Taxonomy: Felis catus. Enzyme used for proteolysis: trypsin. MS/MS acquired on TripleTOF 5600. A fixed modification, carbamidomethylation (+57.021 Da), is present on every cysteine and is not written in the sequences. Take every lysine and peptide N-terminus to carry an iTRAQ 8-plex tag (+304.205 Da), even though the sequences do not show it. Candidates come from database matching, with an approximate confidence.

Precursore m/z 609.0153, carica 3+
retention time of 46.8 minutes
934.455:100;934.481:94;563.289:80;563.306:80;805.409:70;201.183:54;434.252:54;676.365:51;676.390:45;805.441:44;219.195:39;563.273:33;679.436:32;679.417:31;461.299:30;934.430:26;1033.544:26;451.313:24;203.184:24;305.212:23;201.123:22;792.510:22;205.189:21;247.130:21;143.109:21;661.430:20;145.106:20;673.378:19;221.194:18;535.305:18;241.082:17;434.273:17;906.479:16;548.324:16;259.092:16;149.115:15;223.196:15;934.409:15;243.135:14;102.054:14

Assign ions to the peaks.
b5+ 934.455, b2+ 563.306, b4+ 805.409, b1+ 434.252, b3+ 676.390, y3+ 679.436, b6+ 1033.544, intact tag 305.212, y4+ 792.510, y2+ 247.130, y3-H2O+ 661.430, a2+ 535.305, a5+ 906.479

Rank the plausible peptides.
EELEEVIKDI - 99%